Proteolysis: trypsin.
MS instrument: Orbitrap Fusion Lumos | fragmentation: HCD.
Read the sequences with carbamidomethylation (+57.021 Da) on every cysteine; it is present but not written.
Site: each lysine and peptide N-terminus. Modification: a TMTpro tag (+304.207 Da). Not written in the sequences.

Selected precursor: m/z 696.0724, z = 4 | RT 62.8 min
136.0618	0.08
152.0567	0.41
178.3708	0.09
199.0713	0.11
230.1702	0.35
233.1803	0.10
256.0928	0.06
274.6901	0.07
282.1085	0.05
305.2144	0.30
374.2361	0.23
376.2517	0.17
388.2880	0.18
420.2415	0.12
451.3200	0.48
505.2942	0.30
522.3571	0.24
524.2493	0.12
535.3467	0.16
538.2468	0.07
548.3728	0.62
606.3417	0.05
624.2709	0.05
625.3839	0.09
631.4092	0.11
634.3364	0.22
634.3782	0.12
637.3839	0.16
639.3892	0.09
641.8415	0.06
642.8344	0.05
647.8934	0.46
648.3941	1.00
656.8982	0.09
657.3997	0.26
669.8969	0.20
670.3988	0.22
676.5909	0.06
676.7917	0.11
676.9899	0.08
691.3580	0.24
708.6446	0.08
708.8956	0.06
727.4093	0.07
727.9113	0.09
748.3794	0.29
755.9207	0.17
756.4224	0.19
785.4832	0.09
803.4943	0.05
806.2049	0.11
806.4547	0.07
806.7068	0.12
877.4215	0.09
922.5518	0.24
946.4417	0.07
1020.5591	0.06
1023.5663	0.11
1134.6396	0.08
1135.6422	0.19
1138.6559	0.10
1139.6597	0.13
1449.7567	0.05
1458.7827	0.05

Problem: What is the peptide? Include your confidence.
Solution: AEEGGES(+79.97)EGDAS(+79.97)EKDAK
Reliability: 0.99

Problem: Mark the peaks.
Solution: intact tag (305.21), b(1) (376.25), y(1) (451.32), b(2) (505.29), y(2) (522.36), y(4) 2+ (535.35), a(3) (606.34), b(3) (634.34), y(6)-H3PO4 2+ (634.38), y(3) (637.38), y(7)-H3PO4 2+ (669.90), y(7)-H3PO4 2+ isotope (670.40), b(4) (691.36), y(8)-H3PO4 2+ (727.41), y(8)-H3PO4 2+ isotope (727.91), b(5) (748.38), y(9)-H3PO4 2+ (755.92), y(9)-H3PO4 2+ isotope (756.42), b(6) (877.42), b(7)-H3PO4 (946.44)

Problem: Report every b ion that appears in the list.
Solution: b1, b2, b3, b4, b5 and b6.